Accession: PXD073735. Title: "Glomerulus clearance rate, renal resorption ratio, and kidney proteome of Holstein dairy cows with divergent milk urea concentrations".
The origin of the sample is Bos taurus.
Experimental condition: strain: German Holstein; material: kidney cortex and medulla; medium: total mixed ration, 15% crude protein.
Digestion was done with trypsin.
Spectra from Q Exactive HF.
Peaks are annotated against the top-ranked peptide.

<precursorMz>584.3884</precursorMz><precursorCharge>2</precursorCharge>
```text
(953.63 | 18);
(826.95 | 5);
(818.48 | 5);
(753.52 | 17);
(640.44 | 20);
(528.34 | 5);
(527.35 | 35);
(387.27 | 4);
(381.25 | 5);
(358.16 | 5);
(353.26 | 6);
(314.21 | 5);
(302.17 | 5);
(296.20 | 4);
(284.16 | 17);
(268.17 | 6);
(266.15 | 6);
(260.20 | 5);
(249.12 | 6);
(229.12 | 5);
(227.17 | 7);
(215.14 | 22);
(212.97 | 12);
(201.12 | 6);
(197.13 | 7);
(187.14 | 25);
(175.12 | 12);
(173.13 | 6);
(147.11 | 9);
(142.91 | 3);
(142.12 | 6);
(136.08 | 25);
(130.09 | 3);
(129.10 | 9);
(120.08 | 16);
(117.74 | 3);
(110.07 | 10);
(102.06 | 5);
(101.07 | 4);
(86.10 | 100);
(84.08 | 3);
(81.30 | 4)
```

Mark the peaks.
imm. K-NH3 84.08; imm. L/I 86.10; y1-H2O 129.10; y1-NH3 130.09; y1 147.11; internal SL-CO 173.13; a2 187.14; b2-H2O 197.13; internal SL 201.12; b2 215.14; internal LI 227.17; y2 260.20; internal LPG 268.17; b3-H2O 284.16; b3 302.17; y5 527.35; b5 528.34; y6 640.44; y7 753.52; y9 953.63

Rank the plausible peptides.
ITSLILPGIIK 99%

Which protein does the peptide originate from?
Guanylate cyclase soluble subunit alpha-1 (GUCY1A1, P19687), residues 211 to 221.

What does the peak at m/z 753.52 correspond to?
It is y7 at m/z 753.52: the last 7 residues (ILPGIIK), charge 1+.